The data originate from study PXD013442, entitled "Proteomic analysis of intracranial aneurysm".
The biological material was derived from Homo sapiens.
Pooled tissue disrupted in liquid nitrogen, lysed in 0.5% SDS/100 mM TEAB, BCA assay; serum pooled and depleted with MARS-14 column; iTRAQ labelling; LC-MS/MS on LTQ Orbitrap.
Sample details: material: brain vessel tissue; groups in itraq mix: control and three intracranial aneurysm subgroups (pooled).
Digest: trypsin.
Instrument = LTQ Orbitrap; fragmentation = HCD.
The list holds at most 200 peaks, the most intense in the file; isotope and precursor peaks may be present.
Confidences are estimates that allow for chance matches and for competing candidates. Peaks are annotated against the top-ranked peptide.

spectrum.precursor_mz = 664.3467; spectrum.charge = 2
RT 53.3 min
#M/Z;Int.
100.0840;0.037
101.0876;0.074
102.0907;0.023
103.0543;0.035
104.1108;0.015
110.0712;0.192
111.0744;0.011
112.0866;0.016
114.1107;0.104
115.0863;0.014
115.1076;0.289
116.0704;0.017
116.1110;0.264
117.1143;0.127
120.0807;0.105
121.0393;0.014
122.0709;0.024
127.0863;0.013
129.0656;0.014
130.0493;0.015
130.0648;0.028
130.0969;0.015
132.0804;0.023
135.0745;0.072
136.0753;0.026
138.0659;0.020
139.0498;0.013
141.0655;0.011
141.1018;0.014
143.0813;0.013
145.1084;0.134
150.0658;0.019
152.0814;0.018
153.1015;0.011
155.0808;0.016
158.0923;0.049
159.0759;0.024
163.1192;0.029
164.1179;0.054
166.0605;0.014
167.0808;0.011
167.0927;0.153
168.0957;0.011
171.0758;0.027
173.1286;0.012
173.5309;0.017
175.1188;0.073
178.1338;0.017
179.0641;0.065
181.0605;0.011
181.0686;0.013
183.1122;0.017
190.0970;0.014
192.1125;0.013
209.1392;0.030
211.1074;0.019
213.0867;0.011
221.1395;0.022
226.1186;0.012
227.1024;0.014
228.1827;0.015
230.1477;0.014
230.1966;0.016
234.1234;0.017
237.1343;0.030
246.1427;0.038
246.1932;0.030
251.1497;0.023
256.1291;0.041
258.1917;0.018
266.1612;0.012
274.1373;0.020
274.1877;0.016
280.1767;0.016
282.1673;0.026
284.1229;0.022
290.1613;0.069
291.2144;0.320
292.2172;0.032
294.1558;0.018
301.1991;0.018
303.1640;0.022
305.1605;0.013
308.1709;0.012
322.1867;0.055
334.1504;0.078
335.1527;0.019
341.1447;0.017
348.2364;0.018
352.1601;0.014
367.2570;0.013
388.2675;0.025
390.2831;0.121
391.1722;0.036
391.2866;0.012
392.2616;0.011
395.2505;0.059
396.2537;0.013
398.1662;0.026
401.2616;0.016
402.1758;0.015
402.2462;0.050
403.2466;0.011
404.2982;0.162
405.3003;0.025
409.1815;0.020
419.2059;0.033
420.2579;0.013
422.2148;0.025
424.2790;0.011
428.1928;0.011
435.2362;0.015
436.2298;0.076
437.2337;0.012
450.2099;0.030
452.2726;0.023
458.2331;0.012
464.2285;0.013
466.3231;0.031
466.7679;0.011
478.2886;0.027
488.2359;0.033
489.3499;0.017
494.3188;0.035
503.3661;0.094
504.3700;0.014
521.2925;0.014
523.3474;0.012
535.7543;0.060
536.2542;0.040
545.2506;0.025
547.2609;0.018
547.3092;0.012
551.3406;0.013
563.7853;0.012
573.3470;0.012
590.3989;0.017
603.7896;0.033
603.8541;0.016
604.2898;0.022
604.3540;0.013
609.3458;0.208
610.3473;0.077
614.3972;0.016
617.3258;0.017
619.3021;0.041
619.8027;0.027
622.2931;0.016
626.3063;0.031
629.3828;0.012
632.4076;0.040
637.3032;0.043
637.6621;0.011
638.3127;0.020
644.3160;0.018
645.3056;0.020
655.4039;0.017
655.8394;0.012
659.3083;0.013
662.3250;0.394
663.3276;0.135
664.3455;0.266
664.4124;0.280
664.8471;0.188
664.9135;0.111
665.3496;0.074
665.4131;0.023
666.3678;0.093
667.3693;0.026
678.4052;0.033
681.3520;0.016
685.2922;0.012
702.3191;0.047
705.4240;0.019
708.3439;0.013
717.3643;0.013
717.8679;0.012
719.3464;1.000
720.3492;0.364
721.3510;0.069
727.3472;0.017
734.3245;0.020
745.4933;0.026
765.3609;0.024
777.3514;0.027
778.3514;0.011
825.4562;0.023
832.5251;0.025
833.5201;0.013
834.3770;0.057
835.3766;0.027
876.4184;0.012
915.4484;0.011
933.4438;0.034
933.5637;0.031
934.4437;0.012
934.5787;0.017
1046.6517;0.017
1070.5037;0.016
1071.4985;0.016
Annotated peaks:
y1	175.1188
y2	322.1867
y3	436.2298
y4	622.2931
y5	719.3464
y6	834.3770
y7	933.4438
y8	1070.5037
y8 2+	535.7543
b1	258.1917
b2	395.2505
b3	494.3188
b4	609.3458
y1-NH3	158.0923
y2-NH3	305.1605
y3-NH3	419.2059
y5-NH3	702.3191
y6-NH3 2+	409.1815
a1	230.1966
a2	367.2570
a3	466.3231
precursor-NH3 2+	655.8394
precursor 2+	664.3455
internal HVD	352.1601
internal PE(cam)N	398.1662
H immonium	110.0712
R-NH3 immonium	112.0866
F immonium	120.0807
intact tag	145.1084
reporter ion	114.1107
reporter ion	115.1076
reporter ion	116.1110
reporter ion	117.1143
H immonium isotope	111.0744
b2 isotope	396.2537
y3 isotope	437.2337
y8 2+ isotope	536.2542
b4 isotope	610.3473
precursor 2+ isotope	664.8471
precursor 2+ 2nd isotope	665.3496
y5 isotope	720.3492
y5 2nd isotope	721.3510
y6 isotope	835.3766
y7 isotope	934.4437
y8 isotope	1071.4985
Best candidate: (itraq4)-LHVDPE(cam)NFR, probability 85%; alternatively none of these, probability 15%
Modified residues: an iTRAQ 4-plex tag on the N-terminus and carbamidomethylation on E6
Molecular formula: C56[13C]3H90N17[15N]O17
Calculated mass: 1326.6802 Da
Precursor error: -1.0 ppm
Explained intensity: 47%
Bonds covered: 8 of 8
Neutral mass: 1326.679 Da
Order not fixed by the main ion series: none